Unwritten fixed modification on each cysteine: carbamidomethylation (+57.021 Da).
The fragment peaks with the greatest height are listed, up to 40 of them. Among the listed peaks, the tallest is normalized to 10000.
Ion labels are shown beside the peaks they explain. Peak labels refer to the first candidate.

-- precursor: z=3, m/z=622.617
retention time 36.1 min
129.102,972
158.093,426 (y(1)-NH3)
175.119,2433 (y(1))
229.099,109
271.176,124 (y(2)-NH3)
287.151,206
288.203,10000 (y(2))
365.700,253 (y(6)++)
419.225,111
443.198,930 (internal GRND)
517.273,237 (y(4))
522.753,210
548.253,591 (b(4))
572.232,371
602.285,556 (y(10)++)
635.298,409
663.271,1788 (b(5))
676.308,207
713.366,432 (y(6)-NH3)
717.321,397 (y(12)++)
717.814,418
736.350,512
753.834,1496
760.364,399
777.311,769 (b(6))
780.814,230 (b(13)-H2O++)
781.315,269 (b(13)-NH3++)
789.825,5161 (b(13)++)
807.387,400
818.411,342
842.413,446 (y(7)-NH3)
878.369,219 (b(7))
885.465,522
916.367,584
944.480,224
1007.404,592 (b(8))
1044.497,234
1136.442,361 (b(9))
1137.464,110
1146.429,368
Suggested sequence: [Acetyl]-SFRDDNTEEGRNDLR
Certainty: very high
Chemical formula: C74H116N26O31 | Intensity explained: 76% | Taxon: Arabidopsis thaliana | Measured neutral mass: 1864.829 Da | Stretches of unproven order: S1-R3, G10-R11, N12-D13

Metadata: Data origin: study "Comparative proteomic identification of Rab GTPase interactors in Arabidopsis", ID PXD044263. Organism: Arabidopsis thaliana. Recorded for this sample: strain: Col-0; material: roots; treatment: naphthyl acetic acid; dose: 5 µM; time: 3 days after treatment (17 days growth); medium: 0.3x Murashige and Skoog, 1% sucrose, liquid; extract: anti-GFP co-immunoprecipitation of crosslinked microsomes. Peptides were generated by digestion with trypsin. Which instrument? Q Exactive.